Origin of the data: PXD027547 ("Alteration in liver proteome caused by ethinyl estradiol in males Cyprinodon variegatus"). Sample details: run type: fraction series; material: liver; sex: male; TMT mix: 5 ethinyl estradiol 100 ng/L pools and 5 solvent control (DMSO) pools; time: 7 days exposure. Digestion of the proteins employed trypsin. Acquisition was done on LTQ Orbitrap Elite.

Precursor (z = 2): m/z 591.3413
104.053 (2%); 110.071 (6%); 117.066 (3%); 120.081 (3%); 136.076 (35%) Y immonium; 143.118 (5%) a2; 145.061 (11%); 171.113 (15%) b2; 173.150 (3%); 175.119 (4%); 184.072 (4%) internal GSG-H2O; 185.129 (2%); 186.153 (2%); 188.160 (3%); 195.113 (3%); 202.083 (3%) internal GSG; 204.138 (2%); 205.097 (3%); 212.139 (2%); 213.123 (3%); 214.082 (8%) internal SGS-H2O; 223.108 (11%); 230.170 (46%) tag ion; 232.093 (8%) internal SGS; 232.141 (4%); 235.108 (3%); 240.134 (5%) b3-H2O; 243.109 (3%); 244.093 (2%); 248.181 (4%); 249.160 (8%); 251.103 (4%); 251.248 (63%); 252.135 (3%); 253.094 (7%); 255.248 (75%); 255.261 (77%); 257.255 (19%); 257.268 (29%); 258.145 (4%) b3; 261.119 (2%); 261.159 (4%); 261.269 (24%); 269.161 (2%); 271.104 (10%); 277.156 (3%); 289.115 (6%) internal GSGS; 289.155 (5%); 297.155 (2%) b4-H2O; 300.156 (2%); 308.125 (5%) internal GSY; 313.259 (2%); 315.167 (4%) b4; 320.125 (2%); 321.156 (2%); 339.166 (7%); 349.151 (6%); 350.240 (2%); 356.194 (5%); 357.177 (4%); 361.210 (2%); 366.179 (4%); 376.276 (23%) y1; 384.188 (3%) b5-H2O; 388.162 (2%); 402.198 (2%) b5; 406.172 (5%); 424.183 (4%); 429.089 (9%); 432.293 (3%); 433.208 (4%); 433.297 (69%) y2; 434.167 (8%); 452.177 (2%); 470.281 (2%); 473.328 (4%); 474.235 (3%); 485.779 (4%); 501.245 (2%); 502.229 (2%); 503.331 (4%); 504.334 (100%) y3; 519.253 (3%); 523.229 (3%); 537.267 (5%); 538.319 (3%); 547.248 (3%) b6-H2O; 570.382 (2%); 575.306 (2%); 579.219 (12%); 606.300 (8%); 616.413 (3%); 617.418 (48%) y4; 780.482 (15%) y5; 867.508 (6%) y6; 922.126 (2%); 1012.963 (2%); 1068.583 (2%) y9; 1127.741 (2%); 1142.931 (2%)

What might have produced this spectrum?
LGSGSYLAGK(tmt) (99%)

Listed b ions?
b2, b3, b4 and b5.

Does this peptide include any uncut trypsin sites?
Missed sites: 0.